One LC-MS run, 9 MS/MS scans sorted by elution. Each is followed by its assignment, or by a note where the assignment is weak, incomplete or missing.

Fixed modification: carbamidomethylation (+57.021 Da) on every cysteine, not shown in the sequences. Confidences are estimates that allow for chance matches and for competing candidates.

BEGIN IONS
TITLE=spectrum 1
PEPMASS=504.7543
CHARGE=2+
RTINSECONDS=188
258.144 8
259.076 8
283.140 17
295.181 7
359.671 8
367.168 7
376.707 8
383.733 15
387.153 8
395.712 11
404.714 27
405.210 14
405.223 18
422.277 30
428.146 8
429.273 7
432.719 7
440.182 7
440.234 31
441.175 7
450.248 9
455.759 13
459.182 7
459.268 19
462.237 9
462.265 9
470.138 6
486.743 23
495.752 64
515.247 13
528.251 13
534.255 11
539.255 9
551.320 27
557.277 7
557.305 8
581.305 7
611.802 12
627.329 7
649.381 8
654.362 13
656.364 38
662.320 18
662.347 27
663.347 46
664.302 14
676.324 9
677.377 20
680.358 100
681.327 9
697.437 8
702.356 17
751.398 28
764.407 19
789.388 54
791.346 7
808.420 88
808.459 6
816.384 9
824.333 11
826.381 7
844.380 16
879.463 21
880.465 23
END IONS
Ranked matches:
1. EAGAEEKFK 95%
Molecular formula: C44H69N11O16; Calculated mass: 1007.4924 Da; Precursor mass error: +1.7 ppm
Labelled peaks: internal EK 258.14, internal GAEE 387.15, y7-H2O^2+ 395.71, y7^2+ 404.71, y3 422.28, b5-H2O 440.18, y8^2+ 440.23, parent-H2O^2+ 495.75, internal EEKF 534.26, y4 551.32, y5-H2O 662.35, y5-NH3 663.35, y5 680.36, y6 751.40, y7 808.42, b8-H2O 844.38, y8 879.46, y8 M+1 880.47

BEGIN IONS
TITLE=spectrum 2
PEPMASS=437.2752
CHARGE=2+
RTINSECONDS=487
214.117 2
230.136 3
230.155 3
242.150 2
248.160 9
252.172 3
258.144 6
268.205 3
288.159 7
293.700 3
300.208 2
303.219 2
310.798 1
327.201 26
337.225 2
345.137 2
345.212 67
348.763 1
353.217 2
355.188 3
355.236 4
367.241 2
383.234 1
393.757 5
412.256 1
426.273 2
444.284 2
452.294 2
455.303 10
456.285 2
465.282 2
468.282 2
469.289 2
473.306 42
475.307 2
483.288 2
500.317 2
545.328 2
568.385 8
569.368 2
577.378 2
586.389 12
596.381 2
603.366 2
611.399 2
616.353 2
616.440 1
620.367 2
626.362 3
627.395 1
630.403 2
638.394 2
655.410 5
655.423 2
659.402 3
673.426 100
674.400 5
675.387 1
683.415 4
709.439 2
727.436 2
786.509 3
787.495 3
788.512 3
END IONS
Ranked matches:
1. SLSIKPTK 98%
Molecular formula: C39H72N10O12; Calculated mass: 872.5331 Da; Precursor mass error: +3.1 ppm
Labelled peaks: y2 248.16, b3 288.16, y5^2+ 293.70, y3-H2O 327.20, y3 345.21, b4-H2O 383.23, y7^2+ 393.76, internal SIKP 426.27, y4-H2O 455.30, y4-NH3 456.29, y4 473.31, y5-H2O 568.39, y5-NH3 569.37, y5 586.39, y6-H2O 655.41, y6 673.43, b7 727.44, y7 786.51

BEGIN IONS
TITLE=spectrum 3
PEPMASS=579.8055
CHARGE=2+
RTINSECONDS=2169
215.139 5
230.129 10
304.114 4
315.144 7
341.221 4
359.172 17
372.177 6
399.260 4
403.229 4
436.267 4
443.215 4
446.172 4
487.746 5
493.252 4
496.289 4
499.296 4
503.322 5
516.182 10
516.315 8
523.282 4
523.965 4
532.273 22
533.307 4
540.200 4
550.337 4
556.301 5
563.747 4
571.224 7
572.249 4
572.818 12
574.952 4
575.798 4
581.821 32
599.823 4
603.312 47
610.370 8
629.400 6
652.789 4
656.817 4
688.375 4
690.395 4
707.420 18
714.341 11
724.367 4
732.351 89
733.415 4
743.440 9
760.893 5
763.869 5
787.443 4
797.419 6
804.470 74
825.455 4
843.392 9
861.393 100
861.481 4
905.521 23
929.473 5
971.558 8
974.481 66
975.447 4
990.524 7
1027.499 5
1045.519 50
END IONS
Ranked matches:
1. IALEEAEVER 99%
Molecular formula: C49H83N13O19; Calculated mass: 1157.5928 Da; Precursor mass error: +3.1 ppm
Labelled peaks: internal LEE 372.18, y3 403.23, internal ALEE 443.22, y8^2+ 487.75, y4 532.27, b5 556.30, y5 603.31, y6-H2O 714.34, y6 732.35, y7-H2O 843.39, y7 861.39, y8 974.48, y9-H2O 1027.50, y9 1045.52

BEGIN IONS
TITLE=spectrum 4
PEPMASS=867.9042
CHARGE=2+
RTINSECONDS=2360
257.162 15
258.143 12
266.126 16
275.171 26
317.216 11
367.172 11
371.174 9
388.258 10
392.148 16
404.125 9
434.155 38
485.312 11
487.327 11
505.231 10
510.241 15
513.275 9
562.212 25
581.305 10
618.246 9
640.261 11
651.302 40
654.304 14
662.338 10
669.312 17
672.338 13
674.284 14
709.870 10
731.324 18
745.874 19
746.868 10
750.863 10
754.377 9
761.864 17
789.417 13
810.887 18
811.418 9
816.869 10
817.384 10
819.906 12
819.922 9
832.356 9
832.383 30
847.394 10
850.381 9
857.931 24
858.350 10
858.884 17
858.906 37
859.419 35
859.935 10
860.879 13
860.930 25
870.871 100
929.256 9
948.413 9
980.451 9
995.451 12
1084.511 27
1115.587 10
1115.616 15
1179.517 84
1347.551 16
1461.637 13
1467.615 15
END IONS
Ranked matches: unidentified

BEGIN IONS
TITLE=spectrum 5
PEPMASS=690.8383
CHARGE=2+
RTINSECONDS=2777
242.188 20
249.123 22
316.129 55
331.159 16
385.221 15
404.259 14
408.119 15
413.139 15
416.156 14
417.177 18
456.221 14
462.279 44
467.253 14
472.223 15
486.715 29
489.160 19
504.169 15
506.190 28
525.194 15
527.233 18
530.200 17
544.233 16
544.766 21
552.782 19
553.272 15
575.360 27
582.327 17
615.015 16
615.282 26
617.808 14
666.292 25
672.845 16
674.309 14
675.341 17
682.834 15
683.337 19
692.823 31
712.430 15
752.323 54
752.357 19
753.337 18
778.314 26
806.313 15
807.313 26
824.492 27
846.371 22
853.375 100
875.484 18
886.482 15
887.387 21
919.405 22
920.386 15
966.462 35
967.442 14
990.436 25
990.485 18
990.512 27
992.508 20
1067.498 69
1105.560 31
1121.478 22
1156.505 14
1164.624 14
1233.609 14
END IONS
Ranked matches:
1. FENEYHVAMLK 80%
2. another sequence or form 20%
Labelled peaks: y2-H2O 242.19, a2 249.12, y4 462.28, b8-H2O^2+ 486.72, y9^2+ 552.78, b7 919.41, b8 990.44, y8 990.51, b9 1121.48, y10 1233.61

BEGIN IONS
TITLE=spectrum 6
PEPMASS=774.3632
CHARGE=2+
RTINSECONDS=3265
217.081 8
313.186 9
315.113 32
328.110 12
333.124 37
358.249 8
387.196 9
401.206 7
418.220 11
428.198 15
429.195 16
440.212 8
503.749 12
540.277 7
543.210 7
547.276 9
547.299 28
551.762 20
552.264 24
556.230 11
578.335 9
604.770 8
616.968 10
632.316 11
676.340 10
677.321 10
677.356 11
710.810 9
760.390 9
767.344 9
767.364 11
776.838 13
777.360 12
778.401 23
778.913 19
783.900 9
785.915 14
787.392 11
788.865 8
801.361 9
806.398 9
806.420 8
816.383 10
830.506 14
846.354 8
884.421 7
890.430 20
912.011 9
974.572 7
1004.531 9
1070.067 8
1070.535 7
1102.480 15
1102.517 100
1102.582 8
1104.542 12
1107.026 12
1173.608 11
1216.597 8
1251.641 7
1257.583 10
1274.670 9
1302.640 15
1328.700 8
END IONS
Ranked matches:
1. MNSLPDDVEPFQR 95%
Molecular formula: C66H102N18O23S; Calculated mass: 1546.7086 Da; Precursor mass error: +2.1 ppm
Labelled peaks: b3-H2O 315.11, b3 333.12, b4-H2O 428.20, y4 547.30, y9^2+ 551.76, y9^2+ M+1 552.26, y5 676.34, y7 890.43, y9 1102.52, y11 1302.64

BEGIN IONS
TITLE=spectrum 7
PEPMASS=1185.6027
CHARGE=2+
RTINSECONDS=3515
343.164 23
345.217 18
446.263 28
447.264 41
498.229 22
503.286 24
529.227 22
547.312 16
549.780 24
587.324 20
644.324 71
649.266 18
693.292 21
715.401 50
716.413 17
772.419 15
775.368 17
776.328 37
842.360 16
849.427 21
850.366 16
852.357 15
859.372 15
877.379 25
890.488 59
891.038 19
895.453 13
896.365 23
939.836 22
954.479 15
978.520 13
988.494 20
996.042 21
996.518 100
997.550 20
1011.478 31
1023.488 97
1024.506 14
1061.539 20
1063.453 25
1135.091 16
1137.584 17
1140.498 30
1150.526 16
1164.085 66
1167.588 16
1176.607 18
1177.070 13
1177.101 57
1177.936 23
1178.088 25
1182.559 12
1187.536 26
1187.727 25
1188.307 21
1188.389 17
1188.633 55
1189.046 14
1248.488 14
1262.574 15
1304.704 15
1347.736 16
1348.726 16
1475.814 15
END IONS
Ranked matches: unidentified

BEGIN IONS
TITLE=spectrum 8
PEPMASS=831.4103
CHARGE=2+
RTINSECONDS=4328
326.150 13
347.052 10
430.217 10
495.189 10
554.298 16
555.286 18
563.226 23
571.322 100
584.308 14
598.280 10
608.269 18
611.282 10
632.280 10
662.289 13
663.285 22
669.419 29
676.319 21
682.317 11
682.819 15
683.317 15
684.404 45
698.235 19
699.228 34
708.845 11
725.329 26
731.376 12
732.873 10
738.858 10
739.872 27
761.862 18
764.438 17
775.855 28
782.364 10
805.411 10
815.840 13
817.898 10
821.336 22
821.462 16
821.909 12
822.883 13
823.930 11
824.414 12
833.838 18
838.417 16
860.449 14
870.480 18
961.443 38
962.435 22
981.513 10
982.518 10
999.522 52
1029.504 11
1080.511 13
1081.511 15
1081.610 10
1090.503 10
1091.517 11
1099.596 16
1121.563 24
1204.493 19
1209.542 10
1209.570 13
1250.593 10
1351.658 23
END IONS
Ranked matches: no peptide assigned

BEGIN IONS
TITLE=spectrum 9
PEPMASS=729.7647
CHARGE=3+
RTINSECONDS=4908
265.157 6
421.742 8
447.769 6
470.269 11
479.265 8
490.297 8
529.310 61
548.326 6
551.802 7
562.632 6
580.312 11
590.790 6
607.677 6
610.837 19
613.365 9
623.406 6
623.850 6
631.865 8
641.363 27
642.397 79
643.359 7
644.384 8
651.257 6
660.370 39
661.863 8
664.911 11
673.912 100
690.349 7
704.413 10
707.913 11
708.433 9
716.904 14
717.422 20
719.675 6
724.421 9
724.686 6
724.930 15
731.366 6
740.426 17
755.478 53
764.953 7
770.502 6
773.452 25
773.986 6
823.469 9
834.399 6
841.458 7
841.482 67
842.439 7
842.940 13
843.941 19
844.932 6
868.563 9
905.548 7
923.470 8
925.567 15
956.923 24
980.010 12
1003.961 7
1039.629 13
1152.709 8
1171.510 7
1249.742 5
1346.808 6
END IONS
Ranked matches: unassigned

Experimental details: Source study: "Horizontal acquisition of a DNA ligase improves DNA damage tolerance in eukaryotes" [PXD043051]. Sample from Adineta vaga. Sample details: material: whole animal soluble protein extract. Enzyme: trypsin. The data come from timsTOF Pro.